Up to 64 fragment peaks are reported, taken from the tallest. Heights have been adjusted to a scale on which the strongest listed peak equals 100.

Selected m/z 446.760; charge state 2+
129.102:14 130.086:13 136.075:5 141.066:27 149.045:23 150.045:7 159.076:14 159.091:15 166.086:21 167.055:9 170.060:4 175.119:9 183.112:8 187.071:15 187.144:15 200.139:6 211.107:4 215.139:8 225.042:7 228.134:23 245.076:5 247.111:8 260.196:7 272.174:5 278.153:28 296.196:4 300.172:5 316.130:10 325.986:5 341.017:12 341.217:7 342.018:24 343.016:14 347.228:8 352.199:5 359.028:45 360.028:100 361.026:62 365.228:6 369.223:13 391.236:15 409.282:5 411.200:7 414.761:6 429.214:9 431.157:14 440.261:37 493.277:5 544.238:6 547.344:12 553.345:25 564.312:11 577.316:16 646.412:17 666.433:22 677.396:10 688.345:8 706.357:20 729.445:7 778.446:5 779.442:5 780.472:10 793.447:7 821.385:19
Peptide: VM[+15.9949]VSISLK
Match confidence: 0.90
Also possible: nothing close
Modified residues: oxidation on M2
Calculated mass: 891.5099 Da
Intensity explained: 11%
Bond coverage: 5 of 7
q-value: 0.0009
Source protein: Actin-related protein 2/3 complex subunit 2 (Arpc2, Q9CVB6)
Position in protein: 55-62
Order taken from the database: S4-I5, L7-K8
Identified fragments:
129.102  y1-H2O
130.086  y1-NH3
183.112  b2-CH4SO
247.111  b2
260.196  y2
347.228  y3
414.761  prec-CH4SO^2
547.344  y5
646.412  y6
729.445  y7-CH4SO
793.447  y7
Probably mixed in: INLIAPPR, 2+, precursor 447.28. Ions: y1 175.119, b2 228.134, b3 341.217, y3 369.223, y4 440.261, y5 553.345, y6 666.433, y7 780.472

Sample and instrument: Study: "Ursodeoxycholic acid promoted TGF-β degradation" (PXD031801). Material from Mus musculus was analysed. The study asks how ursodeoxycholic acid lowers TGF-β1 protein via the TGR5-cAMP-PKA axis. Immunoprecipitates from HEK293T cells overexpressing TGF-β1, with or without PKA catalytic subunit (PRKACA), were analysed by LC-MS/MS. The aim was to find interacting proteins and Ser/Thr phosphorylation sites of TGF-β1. Enzyme used for proteolysis: trypsin. The measurements used Orbitrap Fusion Lumos as the mass spectrometer and HCD for fragmentation.